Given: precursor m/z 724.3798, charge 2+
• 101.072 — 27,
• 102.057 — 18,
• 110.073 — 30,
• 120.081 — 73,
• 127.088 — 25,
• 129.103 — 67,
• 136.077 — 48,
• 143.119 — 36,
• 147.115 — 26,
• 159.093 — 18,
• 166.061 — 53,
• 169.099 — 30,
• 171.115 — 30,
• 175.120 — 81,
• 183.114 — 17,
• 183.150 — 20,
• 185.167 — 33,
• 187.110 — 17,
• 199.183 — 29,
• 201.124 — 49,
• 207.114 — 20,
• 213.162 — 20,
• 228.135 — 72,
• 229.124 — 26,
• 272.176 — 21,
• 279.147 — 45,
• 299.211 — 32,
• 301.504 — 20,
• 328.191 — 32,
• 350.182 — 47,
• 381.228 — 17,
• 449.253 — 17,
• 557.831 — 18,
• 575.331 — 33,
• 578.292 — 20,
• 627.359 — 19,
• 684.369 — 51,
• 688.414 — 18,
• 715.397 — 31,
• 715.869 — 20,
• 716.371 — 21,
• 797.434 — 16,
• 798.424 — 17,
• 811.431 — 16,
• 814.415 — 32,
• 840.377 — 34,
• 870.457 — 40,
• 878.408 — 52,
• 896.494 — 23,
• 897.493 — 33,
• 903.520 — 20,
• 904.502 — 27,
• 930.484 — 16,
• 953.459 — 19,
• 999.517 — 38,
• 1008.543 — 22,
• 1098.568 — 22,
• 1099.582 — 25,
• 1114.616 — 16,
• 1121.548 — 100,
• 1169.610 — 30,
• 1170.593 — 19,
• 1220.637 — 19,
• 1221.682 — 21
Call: [Formyl]-HLAVEWGPQNIR, highly likely, 85%
Mods: formylation on the N-terminus
Monoisotopic mass: 1446.7368 Da
Error: +5.7 ppm
Intensity explained: 30%
Precursor neutral mass: 1446.745 Da
Residues whose order the peaks leave open: P8-I11
Matched peaks: 175.120 (y1), 166.061 (b1), 684.369 (y6), 350.182 (b3), 279.147 (b2), 870.457 (y7), 999.517 (y8), 1169.610 (y10), 110.073 (imm(H)), 101.072 (imm(Q)), 1098.568 (y9), 716.371 (prec-NH3++ isotope), 578.292 (b5), 715.869 (prec-NH3++), 627.359 (y5), 102.057 (imm(E)), 159.093 (imm(W)), 449.253 (b4)

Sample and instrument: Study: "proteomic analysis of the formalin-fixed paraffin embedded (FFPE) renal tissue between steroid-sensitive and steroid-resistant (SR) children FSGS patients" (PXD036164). The material is from Homo sapiens. Sample details: material: kidney biopsy, formalin-fixed paraffin-embedded; clinical group: focal segmental glomerulosclerosis (children). Digestion: trypsin. Measured on Q Exactive HF (HCD).